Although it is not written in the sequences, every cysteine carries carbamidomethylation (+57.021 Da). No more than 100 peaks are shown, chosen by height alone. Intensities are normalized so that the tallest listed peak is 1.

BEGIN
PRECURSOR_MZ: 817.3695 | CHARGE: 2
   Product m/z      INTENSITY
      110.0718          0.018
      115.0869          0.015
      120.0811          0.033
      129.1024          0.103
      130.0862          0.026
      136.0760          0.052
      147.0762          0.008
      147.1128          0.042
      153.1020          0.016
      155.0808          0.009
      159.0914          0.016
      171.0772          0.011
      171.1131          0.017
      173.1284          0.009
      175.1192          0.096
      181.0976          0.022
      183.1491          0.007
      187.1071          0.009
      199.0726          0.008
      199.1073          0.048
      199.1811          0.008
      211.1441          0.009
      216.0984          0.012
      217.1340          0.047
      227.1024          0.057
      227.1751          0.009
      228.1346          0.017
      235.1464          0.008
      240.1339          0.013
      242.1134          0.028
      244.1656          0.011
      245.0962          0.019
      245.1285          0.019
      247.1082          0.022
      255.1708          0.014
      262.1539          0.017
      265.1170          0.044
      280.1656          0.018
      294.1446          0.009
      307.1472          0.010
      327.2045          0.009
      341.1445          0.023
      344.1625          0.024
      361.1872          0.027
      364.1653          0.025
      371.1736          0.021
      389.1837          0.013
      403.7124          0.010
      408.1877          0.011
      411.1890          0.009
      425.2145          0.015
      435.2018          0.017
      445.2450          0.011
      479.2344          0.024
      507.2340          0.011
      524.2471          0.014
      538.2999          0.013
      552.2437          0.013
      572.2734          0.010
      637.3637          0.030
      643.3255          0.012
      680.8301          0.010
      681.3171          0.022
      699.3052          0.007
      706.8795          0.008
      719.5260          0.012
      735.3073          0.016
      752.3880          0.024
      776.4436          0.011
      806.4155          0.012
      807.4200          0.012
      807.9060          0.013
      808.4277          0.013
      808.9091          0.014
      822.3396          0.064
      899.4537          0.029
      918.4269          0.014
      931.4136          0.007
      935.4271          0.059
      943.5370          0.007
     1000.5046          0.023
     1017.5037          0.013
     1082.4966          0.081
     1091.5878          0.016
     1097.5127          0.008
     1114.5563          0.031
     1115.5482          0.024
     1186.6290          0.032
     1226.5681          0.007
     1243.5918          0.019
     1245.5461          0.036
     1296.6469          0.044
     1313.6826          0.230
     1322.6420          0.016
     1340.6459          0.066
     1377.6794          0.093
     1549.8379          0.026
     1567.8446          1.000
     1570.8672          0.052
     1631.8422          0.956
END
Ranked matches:
1) SGPFYFISGNEAGCK (90%)
PTMs: only the fixed ones
Elemental formula: C73H104N18O23S
Calculated monoisotopic mass: 1632.7242 Da
Error: +0.1 ppm
Bond coverage: 10 of 14
From protein: Phytocyanin domain-containing protein (LOC100842933, I1GW83)
Peak labels: 120.0811 imm(F); 129.1024 y1-H2O; 130.0862 y1-NH3; 136.0760 imm(Y); 147.1128 y1; 242.1134 b3; 307.1472 y2; 361.1872 a4; 364.1653 y3; 371.1736 b4-H2O; 389.1837 b4; 435.2018 y4; 524.2471 a5; 552.2437 b5; 699.3052 b6; 735.3073 y7; 822.3396 y8; 935.4271 y9; 1082.4966 y10; 1245.5461 y11

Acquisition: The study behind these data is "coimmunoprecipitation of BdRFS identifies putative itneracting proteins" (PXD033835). Taxon: Brachypodium distachyon. The protease here was trypsin. Run on Q Exactive HF. Fragment m/z values are singly charged equivalents where a charge could be assigned, and as recorded otherwise.